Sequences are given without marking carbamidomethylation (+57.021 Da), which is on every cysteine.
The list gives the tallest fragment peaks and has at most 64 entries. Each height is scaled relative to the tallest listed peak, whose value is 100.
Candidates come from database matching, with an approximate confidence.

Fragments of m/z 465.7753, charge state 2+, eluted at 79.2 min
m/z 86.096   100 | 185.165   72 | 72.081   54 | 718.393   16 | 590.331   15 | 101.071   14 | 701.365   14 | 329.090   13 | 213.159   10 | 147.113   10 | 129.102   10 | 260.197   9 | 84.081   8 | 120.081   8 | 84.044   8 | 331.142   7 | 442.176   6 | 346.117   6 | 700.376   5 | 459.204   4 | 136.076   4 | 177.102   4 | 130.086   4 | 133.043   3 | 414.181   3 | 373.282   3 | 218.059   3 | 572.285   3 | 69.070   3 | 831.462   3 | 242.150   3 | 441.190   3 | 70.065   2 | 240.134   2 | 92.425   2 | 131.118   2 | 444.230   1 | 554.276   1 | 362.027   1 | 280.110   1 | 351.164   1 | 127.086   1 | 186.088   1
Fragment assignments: y1 +K at 147.113, y2 +L at 260.197, y3 +L at 373.282, y5 +GC at 590.331, y6 +Q at 718.393, y7 +I at 831.462, b2 +VI at 213.159, y1-H2O at 129.102, y1-NH3 at 130.086, y6-NH3 at 701.365, a2 at 185.165, int QG at 186.088, int GC at 218.059, int IQ at 242.150, int GCL at 331.142, int QGC at 346.117, int GCLL at 444.230, int IQGC at 459.204, Imm-V at 72.081, Imm-Q-NH3 at 84.044, Imm-K-NH3 at 84.081, Imm-L/I at 86.096, Imm-Q at 101.071, Imm-C(cam) at 133.043
Top candidate: VIQGCLLK [99%]
Mods: only the fixed ones; Molecular formula: C41H75N11O11S; Explained intensity: 85%; Precursor neutral mass: 929.536 Da; Order not fixed by the main ion series: G4-C5

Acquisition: Cleavage enzyme: trypsin.